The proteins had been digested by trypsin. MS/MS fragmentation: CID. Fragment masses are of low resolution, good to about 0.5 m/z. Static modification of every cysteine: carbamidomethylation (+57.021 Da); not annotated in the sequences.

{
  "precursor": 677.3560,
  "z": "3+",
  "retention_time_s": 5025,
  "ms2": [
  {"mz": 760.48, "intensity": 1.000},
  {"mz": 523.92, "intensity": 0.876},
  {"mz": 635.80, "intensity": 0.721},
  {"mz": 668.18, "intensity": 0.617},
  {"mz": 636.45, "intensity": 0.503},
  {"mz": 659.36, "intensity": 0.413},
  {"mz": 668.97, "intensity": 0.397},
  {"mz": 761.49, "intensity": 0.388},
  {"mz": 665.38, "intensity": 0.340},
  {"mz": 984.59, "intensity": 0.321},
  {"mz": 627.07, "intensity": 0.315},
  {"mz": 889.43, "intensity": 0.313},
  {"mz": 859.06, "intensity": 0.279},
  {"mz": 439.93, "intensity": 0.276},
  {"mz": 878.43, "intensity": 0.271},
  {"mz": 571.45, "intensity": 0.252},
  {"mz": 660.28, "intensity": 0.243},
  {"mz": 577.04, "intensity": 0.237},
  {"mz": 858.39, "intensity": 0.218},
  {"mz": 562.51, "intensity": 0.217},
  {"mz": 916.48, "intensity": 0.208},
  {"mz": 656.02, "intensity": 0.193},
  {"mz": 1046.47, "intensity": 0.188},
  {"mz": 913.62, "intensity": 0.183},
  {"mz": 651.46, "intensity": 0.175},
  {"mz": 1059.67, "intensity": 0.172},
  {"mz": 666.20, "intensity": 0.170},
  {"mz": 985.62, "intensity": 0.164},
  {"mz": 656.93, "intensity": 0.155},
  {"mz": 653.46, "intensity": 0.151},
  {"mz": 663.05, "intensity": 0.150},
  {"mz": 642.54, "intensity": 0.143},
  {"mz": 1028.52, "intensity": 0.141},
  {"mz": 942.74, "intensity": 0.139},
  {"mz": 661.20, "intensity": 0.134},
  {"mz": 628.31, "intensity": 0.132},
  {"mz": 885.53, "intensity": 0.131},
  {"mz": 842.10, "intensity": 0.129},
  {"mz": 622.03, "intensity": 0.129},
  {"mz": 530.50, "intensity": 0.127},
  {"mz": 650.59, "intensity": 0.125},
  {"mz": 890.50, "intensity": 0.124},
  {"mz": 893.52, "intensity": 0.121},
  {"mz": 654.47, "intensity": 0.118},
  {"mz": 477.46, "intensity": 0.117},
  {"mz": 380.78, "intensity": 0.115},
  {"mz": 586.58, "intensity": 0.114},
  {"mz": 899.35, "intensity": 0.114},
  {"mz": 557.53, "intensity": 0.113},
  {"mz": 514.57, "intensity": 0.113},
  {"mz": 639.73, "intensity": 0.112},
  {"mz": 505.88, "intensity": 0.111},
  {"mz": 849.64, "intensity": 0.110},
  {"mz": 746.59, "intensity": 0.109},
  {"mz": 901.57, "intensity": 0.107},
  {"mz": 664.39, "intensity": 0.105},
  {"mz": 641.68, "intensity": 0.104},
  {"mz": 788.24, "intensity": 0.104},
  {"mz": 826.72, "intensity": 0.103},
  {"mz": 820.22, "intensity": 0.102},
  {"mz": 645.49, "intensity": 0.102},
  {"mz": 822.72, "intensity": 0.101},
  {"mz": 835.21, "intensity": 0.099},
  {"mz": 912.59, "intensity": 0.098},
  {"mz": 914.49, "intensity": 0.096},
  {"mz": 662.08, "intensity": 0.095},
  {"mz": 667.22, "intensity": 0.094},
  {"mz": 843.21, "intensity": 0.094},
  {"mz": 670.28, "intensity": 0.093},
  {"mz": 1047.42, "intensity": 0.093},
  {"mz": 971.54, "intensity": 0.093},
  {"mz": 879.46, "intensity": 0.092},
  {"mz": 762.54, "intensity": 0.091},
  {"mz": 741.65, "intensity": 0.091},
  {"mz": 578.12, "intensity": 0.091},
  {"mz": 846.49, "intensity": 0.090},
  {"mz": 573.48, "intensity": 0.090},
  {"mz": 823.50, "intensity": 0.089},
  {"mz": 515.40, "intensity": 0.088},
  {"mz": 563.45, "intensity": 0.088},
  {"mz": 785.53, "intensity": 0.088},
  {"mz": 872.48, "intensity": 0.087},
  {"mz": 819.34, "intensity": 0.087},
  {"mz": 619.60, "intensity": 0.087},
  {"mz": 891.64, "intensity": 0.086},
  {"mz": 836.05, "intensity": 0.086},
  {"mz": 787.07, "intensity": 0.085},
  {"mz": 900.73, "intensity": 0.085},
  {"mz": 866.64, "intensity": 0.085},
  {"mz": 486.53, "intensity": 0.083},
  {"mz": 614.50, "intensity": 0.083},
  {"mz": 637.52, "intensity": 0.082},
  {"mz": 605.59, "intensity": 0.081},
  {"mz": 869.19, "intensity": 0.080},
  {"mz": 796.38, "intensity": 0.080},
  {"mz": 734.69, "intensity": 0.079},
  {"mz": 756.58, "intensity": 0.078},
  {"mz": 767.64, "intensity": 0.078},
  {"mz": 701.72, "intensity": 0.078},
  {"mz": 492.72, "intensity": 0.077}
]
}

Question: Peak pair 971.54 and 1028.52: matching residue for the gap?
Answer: Measured gap 56.98 versus residue mass 57.02: a match to glycine (G).

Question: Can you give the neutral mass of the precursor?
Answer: Multiplying (m/z − 1.00728) by 3 gives a neutral mass of 2029.046 Da.

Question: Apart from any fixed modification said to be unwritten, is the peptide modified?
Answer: The answer is no.

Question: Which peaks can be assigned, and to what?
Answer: 760.48 (y7) | 889.43 (y8 +E) | 1059.67 (y10 +GL) | 530.50 (y10^2) | 785.53 (b7) | 872.48 (b8 +S) | 971.54 (b9 +V) | 486.53 (b9^2) | 1028.52 (b10 +G) | 635.80 (b12^2 +LE) | 858.39 (b16^2) | 492.72 (y9-H2O^2) | 627.07 (b12-H2O^2) | 761.49 (y7+i) | 890.50 (y8+i)

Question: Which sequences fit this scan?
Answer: ERVESLASVGLEPYNAPAK, 99%

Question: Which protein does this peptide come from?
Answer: Metabotropic glutamate receptor 3 (CGI_10001665, K1RWX7), residues 453 to 471; it is shared, with other genes numbering 1.

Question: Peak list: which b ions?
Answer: b7, b8, b9, b10, b12 and b16.

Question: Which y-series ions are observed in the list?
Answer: y7, y8 and y10.